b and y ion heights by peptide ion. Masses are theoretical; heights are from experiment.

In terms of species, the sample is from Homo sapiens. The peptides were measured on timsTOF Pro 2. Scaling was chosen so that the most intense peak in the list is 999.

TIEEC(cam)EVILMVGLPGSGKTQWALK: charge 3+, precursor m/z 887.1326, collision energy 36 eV
> [215.139, 648] (b2)
> [344.182, 405] (b3)
> [473.224, 783] (b4)
> [586.825, 999] (y11++)
> [633.255, 472] (b5)
> [643.367, 554] (y12++)
> [671.878, 135] (y13++)
> [786.932, 149] (y15++)
> [861.366, 135] (b7)
> [900.016, 635] (y17++)
> [949.550, 459] (y18++)
> [974.450, 162] (b8)
> [1014.072, 797] (y19++)
> [1087.534, 688] (b9)
> [1094.087, 635] (y20++)
> [1158.608, 419] (y21++)
> [1172.642, 297] (y11)
> [1218.574, 391] (b10)
> [1223.129, 351] (y22++)

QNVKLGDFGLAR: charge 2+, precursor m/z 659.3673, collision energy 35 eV
> [640.378, 883] (b6)
> [735.378, 488] (y7)
> [902.473, 627] (b8)
> [976.557, 604] (y9)
> [1072.579, 302] (b10)
> [1075.626, 999] (y10)

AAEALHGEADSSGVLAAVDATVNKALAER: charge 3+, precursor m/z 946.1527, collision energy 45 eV
> [450.767, 792] (y8++)
> [456.245, 264] (b5)
> [483.220, 333] (b10++)
> [488.283, 299] (y4)
> [501.291, 264] (y9++)
> [536.809, 517] (y10++)
> [559.320, 597] (y5)
> [593.304, 390] (b6)
> [594.323, 999] (y11++)
> [598.763, 459] (b13++)
> [643.857, 413] (y12++)
> [648.297, 827] (b14++)
> [650.326, 551] (b7)
> [704.839, 115] (b15++)
> [714.894, 241] (y14++)
> [771.436, 562] (y15++)
> [779.368, 115] (b8)
> [801.458, 746] (y7)
> [849.481, 115] (y17++)
> [850.405, 539] (b9)
> [900.526, 505] (y8)
> [936.513, 276] (y19++)
> [965.432, 115] (b10)
> [1001.574, 597] (y9)
> [1072.611, 149] (y10)
> [1094.066, 115] (y22++)
> [1122.577, 494] (y23++)
> [1187.638, 620] (y11)
> [1191.106, 115] (y24++)
> [1286.706, 241] (y12)
> [1295.586, 735] (b14)
> [1357.743, 517] (y13)
> [1408.670, 471] (b15)
> [1428.781, 299] (y14)
> [1550.745, 126] (b17)

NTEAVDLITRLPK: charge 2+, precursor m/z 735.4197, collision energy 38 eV
> [216.098, 107] (b2)
> [244.166, 354] (y2)
> [345.140, 978] (b3)
> [357.250, 129] (y3)
> [416.178, 935] (b4)
> [513.351, 709] (y4)
> [515.246, 935] (b5)
> [614.398, 537] (y5)
> [630.273, 269] (b6)
> [727.482, 999] (y6)
> [743.357, 247] (b7)
> [840.567, 709] (y7)
> [955.594, 827] (y8)
> [1054.662, 687] (y9)
> [1113.590, 290] (b10)
> [1125.699, 419] (y10)
> [1226.674, 236] (b11)
> [1254.742, 387] (y11)

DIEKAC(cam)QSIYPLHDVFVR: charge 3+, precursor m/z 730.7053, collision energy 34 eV
> [358.161, 500] (b3)
> [386.709, 476] (y6++)
> [491.777, 999] (y8++)
> [520.324, 131] (y4)
> [523.253, 428] (b9++)
> [635.351, 190] (y5)
> [653.311, 321] (b11++)
> [772.410, 119] (y6)
> [845.382, 476] (b7)
> [982.547, 404] (y8)
> [1045.498, 476] (b9)

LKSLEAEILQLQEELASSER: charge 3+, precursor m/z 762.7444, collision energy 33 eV
> [329.218, 546] (b3)
> [391.194, 484] (y3)
> [442.758, 377] (b8++)
> [460.720, 192] (y8++)
> [478.226, 999] (y4)
> [499.300, 592] (b9++)
> [524.749, 223] (y9++)
> [549.263, 615] (y5)
> [563.329, 338] (b10++)
> [571.345, 77] (b5)
> [581.291, 77] (y10++)
> [619.871, 254] (b11++)
> [642.382, 215] (b6)
> [645.320, 338] (y11++)
> [662.347, 384] (y6)
> [683.901, 254] (b12++)
> [701.862, 192] (y12++)
> [748.422, 177] (b13++)
> [771.425, 377] (b7)
> [791.389, 792] (y7)
> [812.943, 77] (b14++)
> [884.509, 361] (b8)
> [920.432, 307] (y8)
> [948.520, 300] (b17++)
> [997.593, 330] (b9)
> [1048.491, 415] (y9)
> [1125.651, 361] (b10)
> [1161.575, 184] (y10)
> [1238.735, 261] (b11)
> [1289.633, 215] (y11)
> [1366.794, 77] (b12)

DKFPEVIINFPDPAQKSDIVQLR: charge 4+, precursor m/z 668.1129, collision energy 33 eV
> [391.198, 602] (b3)
> [416.262, 410] (y3)
> [515.330, 520] (y4)
> [579.336, 944] (y10++)
> [617.293, 137] (b5)
> [627.862, 753] (y11++)
> [628.414, 630] (y5)
> [685.375, 944] (y12++)
> [716.361, 848] (b6)
> [733.902, 753] (y13++)
> [743.441, 150] (y6)
> [807.436, 342] (y14++)
> [829.445, 329] (b7)
> [830.473, 137] (y7)
> [920.999, 999] (y16++)
> [958.568, 301] (y8)
> [977.541, 137] (y17++)
> [1056.572, 329] (b9)
> [1086.627, 301] (y9)
> [1254.716, 479] (y11)

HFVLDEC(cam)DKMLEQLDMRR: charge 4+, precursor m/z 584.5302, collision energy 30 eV
> [285.135, 491] (b2)
> [289.147, 85] (y4++)
> [384.203, 212] (b3)
> [409.719, 703] (y6++)
> [462.261, 220] (y3)
> [474.240, 271] (y7++)
> [530.782, 500] (y8++)
> [577.287, 364] (y4)
> [596.302, 999] (y9++)
> [612.314, 415] (b5)
> [660.350, 178] (y10++)
> [717.863, 169] (y11++)
> [741.357, 364] (b6)
> [901.387, 85] (b7)
> [919.913, 102] (y14++)
> [976.455, 322] (y15++)
> [1016.414, 279] (b8)

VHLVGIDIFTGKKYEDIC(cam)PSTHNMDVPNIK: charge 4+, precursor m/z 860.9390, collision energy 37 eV
> [237.135, 537] (b2)
> [350.219, 999] (b3)
> [449.287, 247] (b4)
> [471.293, 311] (y4)
> [497.790, 387] (b9++)
> [506.309, 215] (b5)
> [534.269, 408] (y9++)
> [570.361, 634] (y5)
> [584.793, 806] (y10++)
> [619.393, 634] (b6)
> [676.835, 118] (y12++)
> [685.388, 290] (y6)
> [704.919, 311] (b13++)
> [734.420, 269] (b7)
> [786.451, 430] (b14++)
> [813.392, 730] (y14++)
> [847.504, 956] (b8)
> [870.906, 118] (y15++)
> [908.486, 559] (b16++)
> [930.471, 269] (y8)
> [1016.959, 462] (y17++)
> [1045.043, 569] (b18++)
> [1067.530, 559] (y9)
> [1081.006, 129] (y18++)
> [1168.578, 107] (y10)
> [1173.564, 107] (y20++)
> [1187.609, 107] (b21++)
> [1255.610, 247] (y11)
> [1297.623, 258] (y22++)
> [1352.663, 118] (y12)
> [1354.165, 215] (y23++)
> [1512.693, 118] (y13)

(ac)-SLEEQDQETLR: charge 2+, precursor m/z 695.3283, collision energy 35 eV
> [243.134, 999] (b2)
> [372.177, 310] (b3)
> [389.251, 189] (y3)
> [518.293, 729] (y4)
> [646.352, 432] (y5)
> [761.379, 405] (y6)
> [889.437, 297] (y7)
> [1018.480, 513] (y8)
> [1147.523, 500] (y9)

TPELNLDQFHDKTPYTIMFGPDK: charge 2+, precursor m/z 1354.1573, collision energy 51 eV
> [555.277, 560] (b5)
> [563.282, 999] (y5)
> [783.388, 560] (b7)
> [1269.618, 268] (y11)
> [1310.601, 658] (b11)

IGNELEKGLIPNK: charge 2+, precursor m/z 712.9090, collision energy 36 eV
> [261.156, 398] (y2)
> [358.208, 999] (y3)
> [414.198, 240] (b4)
> [471.293, 278] (y4)
> [527.282, 92] (b5)
> [641.398, 231] (y6)
> [769.493, 92] (y7)
> [898.536, 92] (y8)
> [1067.609, 462] (b10)

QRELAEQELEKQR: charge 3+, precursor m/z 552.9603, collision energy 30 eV
> [216.140, 457] (y3++)
> [264.150, 145] (b4++)
> [280.661, 242] (y4++)
> [285.167, 279] (b2)
> [299.669, 274] (b5++)
> [303.178, 59] (y2)
> [364.190, 505] (b6++)
> [401.725, 220] (y6++)
> [414.210, 199] (b3)
> [428.220, 295] (b7++)
> [431.272, 618] (y3)
> [465.754, 215] (y7++)
> [492.741, 59] (b8++)
> [527.294, 269] (b4)
> [560.315, 999] (y4)
> [598.331, 440] (b5)
> [622.336, 403] (y10++)
> [673.399, 719] (y5)
> [727.373, 199] (b6)
> [802.442, 370] (y6)
> [855.432, 269] (b7)
> [930.500, 295] (y7)
> [984.474, 70] (b8)
> [1226.601, 59] (b10)
> [1243.664, 54] (y10)

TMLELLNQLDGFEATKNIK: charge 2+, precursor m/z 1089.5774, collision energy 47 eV
> [233.095, 636] (b2)
> [588.306, 885] (b5)
> [674.420, 999] (y6)
> [943.492, 681] (b8)
> [1007.552, 227] (y9)